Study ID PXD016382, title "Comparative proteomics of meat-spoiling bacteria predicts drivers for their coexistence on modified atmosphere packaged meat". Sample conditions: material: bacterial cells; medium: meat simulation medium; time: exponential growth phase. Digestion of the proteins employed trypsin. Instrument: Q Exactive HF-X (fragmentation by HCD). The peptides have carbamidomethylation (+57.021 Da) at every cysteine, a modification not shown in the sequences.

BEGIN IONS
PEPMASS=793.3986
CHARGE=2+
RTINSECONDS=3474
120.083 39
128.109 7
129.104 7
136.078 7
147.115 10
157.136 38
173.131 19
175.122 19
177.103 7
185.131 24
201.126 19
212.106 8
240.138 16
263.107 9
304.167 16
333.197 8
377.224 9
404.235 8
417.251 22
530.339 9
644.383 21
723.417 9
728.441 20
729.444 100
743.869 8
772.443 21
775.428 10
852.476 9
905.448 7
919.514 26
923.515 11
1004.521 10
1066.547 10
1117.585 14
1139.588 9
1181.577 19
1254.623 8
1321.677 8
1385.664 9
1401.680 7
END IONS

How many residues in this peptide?
A total of 13 residues.

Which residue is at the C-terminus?
That is arginine (R).

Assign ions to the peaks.
y1 +R 175.122
y2 +E 304.167
y3 +L 417.251
y4 +L 530.339
y5 +N 644.383
y6 +Q 772.443
y7 +F 919.514
y8 +M[Oxidation] 1066.547
y9 +D 1181.577
y11 +GF 1385.664
y12++ +T 743.869
b2 +VT 201.126
y9-CH4SO 1117.585
y11-CH4SO 1321.677
b3-H2O 240.138
a2 173.131
FD internal 263.107
immonium F 120.083

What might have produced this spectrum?
VTGFDM[Oxidation]FQNLLER
Probability: 99%

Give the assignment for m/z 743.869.
The peak at m/z 743.869 is y12++: the last 12 residues (TGFDMFQNLLER), charge 2+.

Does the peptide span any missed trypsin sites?
No site was missed.

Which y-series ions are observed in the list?
y1, y2, y3, y4, y5, y6, y7, y8, y9, y11 and y12.